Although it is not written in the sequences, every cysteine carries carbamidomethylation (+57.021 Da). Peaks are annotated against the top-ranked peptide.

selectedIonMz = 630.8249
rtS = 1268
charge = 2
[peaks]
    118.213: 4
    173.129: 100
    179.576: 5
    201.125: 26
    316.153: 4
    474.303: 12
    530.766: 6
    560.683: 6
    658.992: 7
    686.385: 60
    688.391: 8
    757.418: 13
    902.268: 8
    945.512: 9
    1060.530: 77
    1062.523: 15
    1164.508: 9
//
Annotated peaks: y4 474.303 | y6 686.385 | y7 757.418 | y9 945.512 | y10 1060.530 | y10(2+) 530.766 | b2 201.125 | b3 316.153 | a2 173.129
Shortlist: {"TVDSTAPDAQKK": 0.90}
Mods: none
Chemical formula: C52H89N15O21
Precursor mass error: -0.4 ppm
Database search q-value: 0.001
Measured neutral mass: 1259.635 Da
Stretches of unproven order: T1-V2, S4-T5, P7-D8, A9-K12

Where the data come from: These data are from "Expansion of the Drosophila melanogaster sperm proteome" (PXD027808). Sample origin: Drosophila melanogaster. Recorded for this sample: strain: w1118; material: sperm from seminal vesicles; time: 7 days old; medium: cornmeal medium. The proteins were cleaved with trypsin. Acquisition instrument: Q Exactive.